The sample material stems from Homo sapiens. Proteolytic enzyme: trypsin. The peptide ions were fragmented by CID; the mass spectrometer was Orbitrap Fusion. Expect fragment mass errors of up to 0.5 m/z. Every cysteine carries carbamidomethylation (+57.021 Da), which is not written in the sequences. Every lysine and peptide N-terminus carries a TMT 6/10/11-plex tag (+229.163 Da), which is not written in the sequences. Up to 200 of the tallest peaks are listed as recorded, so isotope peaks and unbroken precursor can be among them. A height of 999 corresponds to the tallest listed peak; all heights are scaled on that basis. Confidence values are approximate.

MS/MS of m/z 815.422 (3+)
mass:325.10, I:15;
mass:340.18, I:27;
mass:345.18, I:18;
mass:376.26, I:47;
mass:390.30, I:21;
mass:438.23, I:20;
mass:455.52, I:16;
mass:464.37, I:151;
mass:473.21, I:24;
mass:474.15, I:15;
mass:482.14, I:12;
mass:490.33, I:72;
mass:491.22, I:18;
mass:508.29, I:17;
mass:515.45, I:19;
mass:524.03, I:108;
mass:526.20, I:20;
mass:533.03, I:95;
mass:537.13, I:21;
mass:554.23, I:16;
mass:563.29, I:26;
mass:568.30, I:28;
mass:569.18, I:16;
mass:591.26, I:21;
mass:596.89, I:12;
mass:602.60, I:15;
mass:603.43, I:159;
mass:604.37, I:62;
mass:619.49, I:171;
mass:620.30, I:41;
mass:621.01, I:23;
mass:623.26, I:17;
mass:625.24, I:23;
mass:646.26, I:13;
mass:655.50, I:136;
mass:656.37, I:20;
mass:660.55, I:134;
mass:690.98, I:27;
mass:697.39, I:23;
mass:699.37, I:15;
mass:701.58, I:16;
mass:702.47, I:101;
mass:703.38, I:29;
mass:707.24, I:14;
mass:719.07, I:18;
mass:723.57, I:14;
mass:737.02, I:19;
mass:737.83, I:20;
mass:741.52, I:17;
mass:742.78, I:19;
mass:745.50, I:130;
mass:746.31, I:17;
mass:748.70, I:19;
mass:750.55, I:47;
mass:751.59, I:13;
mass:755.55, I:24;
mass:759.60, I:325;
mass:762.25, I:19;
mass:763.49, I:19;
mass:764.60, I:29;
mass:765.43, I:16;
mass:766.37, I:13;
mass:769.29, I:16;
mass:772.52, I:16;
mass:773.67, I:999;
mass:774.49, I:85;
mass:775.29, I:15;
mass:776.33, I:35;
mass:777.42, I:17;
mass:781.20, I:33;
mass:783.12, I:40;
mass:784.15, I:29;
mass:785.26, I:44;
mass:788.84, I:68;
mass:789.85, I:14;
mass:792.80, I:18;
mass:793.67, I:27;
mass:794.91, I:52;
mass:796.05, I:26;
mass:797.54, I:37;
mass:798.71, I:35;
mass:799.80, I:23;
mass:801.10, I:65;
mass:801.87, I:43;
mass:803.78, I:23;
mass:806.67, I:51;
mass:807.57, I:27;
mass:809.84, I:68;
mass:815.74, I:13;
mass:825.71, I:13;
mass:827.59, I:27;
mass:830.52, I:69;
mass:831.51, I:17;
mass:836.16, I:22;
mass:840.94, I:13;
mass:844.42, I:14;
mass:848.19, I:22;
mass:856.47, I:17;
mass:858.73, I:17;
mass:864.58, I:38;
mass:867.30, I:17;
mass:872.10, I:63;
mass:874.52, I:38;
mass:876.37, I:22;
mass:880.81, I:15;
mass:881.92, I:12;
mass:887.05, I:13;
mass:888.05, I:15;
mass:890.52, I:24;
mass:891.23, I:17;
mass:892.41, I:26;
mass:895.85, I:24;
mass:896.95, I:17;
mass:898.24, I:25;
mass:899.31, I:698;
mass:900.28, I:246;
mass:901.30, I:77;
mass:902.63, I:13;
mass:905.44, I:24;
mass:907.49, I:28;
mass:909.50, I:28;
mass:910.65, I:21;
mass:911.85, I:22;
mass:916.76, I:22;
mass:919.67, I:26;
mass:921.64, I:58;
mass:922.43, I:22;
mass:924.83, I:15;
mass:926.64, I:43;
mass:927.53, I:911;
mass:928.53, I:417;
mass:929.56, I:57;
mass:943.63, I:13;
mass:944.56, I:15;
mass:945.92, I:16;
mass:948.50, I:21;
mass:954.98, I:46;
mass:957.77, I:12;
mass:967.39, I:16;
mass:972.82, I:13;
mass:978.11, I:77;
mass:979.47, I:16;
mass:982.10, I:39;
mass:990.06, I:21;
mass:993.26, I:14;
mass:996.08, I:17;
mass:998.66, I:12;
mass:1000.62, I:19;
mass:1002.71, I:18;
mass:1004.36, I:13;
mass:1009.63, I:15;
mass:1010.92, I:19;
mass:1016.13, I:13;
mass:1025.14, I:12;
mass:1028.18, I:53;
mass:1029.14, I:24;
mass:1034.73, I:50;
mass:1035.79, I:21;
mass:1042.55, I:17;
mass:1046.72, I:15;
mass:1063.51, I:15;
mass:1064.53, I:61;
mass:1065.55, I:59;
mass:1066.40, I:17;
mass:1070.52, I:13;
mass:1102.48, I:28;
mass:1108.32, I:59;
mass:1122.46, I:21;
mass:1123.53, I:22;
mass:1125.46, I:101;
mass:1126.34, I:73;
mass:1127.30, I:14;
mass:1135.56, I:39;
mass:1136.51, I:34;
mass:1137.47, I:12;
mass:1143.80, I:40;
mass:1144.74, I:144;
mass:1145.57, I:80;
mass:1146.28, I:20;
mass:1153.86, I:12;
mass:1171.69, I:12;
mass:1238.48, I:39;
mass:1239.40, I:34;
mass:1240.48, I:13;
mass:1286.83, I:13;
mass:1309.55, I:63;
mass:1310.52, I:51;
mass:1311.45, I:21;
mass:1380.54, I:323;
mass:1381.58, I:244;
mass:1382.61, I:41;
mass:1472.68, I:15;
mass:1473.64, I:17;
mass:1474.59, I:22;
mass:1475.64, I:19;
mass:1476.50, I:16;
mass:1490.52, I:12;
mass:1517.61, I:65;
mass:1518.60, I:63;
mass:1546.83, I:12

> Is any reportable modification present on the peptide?
No, none.

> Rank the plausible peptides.
CFCSDPELAAHPQVLNK
ID confidence: 99%

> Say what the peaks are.
y1: 376.26
y2: 490.33
y3: 603.43
y4: 702.47
y5: 830.52
y6: 927.53
y6++: 464.37
y7++: 533.03
y8++: 568.30
y10++: 660.55
y12++: 773.67
y14++: 874.52
b1: 390.30
b3: 697.39
b5: 899.31
b7: 1125.46
b8: 1238.48
b8++: 619.49
b9: 1309.55
b9++: 655.50
b10: 1380.54
b11: 1517.61
b11++: 759.60
y2 isotope: 491.22
y3 isotope: 604.37
y4 isotope: 703.38
y5 isotope: 831.51
b5 isotope: 900.28
y6 isotope: 928.53
b7 isotope: 1126.34
b8 isotope: 1239.40
b9 isotope: 1310.52
b10 isotope: 1381.58
b11 isotope: 1518.60